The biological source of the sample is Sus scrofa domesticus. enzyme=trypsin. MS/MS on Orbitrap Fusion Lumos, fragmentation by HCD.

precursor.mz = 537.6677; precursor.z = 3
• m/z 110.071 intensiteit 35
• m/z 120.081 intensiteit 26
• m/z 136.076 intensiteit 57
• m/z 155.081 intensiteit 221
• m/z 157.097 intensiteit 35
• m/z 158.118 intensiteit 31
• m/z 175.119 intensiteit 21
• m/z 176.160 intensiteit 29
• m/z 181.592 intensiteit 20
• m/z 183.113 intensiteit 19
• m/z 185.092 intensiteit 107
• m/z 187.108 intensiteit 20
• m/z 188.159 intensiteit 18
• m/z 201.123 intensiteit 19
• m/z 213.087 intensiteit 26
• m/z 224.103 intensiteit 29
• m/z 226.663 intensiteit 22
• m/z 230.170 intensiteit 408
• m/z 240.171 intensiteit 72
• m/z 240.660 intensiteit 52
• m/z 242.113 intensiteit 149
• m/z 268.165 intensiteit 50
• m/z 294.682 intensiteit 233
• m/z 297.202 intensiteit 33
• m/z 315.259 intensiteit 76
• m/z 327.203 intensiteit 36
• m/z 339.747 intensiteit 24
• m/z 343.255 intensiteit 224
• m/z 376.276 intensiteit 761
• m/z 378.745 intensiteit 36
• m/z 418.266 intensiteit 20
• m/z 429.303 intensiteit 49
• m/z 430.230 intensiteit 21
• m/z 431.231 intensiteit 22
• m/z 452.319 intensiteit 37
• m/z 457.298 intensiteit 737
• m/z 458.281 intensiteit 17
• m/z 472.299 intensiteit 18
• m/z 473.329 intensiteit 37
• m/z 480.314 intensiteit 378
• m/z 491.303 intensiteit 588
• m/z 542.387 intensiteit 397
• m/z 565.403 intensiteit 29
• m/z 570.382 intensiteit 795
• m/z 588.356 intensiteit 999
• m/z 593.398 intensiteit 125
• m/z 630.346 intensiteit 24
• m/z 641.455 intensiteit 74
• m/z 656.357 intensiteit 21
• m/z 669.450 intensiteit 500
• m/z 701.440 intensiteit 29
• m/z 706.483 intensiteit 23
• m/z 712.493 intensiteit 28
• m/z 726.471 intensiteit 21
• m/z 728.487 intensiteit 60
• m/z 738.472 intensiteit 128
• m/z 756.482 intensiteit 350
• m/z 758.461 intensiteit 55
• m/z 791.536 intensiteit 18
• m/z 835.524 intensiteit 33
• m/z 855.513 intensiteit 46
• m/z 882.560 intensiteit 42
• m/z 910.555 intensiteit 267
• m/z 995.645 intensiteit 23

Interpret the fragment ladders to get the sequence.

The precursor at m/z 537.6677 with charge 3+ has a neutral mass of 1609.981 Da.

The y ions, taken from the C-terminus, build up from water plus a proton (19.018):
y1 376.276: +357.258 = K(+229.16)
y2 491.303: +115.027 = D
y3 588.356: +97.053 = P
y4 701.440: +113.084 = L/I
y5 758.461: +57.021 = G
y6 855.513: +97.052 = P
Subtract the last y ion from the whole peptide (MH+): 755.48 = a gap of unknown composition

b ladder, read from the N-terminal end, beginning with a proton (1.007):
b1 343.255: +342.248 = L/I with the terminal +229.16
b2 457.298: +114.043 = N
b3 570.382: +113.084 = L/I
b4 669.450: +99.068 = V
b5 756.482: +87.032 = S
b7 910.555: +154.073 = maybe G + P; order not shown

The peptide comes out as [TMT6plex]-LNIVSPGLPDK[TMT6plex], calculated mass 1609.981 Da. The steps do not tell L from I, so the letters chosen there are not shown by the ladders.

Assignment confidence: 0.99
Fragment annotation:
ion	m/z
y1	376.276
y2	491.303
y3	588.356
y3++	294.682
y4	701.440
y5	758.461
y6	855.513
b1	343.255
b2	457.298
b3	570.382
b4	669.450
b5	756.482
b7	910.555
b5-H2O	738.472
b6-H2O	835.524
a1	315.259
a2	429.303
a3	542.387
a4	641.455
a5	728.487
a7	882.560
internal PG	155.081
internal SP-CO	157.097
internal SP	185.092
internal VS	187.108
internal PD	213.087
internal SPG-H2O	224.103
internal SPG	242.113
internal PGL	268.165
internal NIV	327.203
intact tag	230.170